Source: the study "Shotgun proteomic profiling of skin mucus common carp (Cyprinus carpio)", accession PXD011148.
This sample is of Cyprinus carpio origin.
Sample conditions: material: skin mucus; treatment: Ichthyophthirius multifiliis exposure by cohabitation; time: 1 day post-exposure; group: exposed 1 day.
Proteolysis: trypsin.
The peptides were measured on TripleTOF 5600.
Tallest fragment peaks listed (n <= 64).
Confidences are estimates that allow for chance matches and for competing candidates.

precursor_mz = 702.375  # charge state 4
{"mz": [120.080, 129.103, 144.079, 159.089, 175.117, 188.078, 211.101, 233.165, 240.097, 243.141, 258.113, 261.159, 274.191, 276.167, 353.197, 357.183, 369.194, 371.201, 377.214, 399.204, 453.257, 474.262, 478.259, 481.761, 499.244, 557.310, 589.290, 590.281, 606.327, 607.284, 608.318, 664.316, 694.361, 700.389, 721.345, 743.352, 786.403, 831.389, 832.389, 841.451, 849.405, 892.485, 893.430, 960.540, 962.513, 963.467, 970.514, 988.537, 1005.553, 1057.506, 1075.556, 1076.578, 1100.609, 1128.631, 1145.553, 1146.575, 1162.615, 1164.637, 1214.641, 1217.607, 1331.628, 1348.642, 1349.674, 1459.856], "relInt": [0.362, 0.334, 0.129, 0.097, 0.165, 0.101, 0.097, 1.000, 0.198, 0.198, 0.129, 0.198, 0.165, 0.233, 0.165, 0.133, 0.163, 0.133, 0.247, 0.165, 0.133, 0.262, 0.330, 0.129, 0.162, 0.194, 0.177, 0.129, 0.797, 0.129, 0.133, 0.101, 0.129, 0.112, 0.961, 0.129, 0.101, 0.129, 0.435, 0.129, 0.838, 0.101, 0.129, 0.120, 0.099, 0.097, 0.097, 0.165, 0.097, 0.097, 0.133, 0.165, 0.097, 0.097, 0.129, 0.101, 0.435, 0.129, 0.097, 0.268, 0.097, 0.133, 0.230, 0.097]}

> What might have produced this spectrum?
FLEQQNKVLETKWSLLQDQTTTR
P(correct): 0.99

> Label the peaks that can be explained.
233.17: a2 | 721.35: y6 | 849.41: y7 | 606.33: y5 | 832.39: y7-NH3 | 1162.62: y10 | 120.08: immonium F | 478.26: y4 | 377.21: y3 | 276.17: y2 | 261.16: b2 | 589.29: y5-NH3 | 175.12: y1 | 371.20: int. QNK | 1075.56: y9 | 831.39: y7-H2O | 970.51: b8-NH3 | 1100.61: b9

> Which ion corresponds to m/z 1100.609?
m/z 1100.609 is due to b9, that is, the first 9 residues (FLEQQNKVL), charge 1+.

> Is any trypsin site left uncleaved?
After K7 and K12; 2 in total.

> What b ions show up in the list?
b2 and b9.

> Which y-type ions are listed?
y1, y2, y3, y4, y5, y6, y7, y9 and y10.